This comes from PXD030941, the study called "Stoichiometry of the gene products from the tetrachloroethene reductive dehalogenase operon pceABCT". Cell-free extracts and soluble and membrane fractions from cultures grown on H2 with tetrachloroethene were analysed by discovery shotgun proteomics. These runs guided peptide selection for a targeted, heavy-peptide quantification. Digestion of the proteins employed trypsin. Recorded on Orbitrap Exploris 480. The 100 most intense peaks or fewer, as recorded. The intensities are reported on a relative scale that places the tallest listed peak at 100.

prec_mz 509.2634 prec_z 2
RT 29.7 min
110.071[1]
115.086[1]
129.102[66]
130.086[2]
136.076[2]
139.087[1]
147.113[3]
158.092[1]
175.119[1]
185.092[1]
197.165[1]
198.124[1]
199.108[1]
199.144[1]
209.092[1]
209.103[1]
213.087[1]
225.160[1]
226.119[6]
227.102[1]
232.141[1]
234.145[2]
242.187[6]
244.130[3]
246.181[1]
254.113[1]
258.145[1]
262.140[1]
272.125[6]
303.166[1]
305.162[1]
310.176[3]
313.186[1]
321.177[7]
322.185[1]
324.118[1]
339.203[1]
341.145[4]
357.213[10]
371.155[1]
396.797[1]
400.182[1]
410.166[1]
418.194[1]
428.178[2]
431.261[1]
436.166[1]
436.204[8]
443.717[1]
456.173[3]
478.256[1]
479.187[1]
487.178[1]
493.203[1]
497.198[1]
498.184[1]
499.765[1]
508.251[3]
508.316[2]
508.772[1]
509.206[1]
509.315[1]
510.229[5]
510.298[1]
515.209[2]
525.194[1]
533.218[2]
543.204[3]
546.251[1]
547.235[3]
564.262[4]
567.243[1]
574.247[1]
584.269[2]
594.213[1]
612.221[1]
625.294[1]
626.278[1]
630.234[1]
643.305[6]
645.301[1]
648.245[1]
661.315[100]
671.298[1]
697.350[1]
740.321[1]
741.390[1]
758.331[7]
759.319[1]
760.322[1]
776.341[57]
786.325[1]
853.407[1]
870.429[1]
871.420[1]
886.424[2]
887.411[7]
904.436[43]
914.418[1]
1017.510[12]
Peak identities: 129.102: y1-H2O, 130.086: y1-NH3, 147.113: y1, 185.092: int. DP-CO, 198.124: int. PQ-CO, 213.087: int. DP, 225.160: b2-NH3, 226.119: int. PQ, 234.145: y2, 242.187: b2, 244.130: int. KD, 303.166: y3-H2O, 321.177: y3, 339.203: b3-H2O, 341.145: int. DPQ, 357.213: b3, 418.194: y4-H2O, 428.178: int. PQDS, 436.204: y4, 443.717: y8-H2O++, 456.173: int. DPQD, 515.209: int. PQDSS, 546.251: y5-H2O, 547.235: y5-NH3, 564.262: y5, 643.305: y6-H2O, 661.315: y6, 697.350: b6, 758.331: y7-H2O, 759.319: y7-NH3, 760.322: y7-NH3 iso1, 776.341: y7, 853.407: b8-H2O, 871.420: b8, 886.424: y8-H2O, 887.411: y8-NH3, 904.436: y8
Shortlist:
  IKDPQDSSK | 0.99
Molecular formula: C42H72N12O17; Calculated monoisotopic mass: 1016.5138 Da; Mass error: -1.6 ppm; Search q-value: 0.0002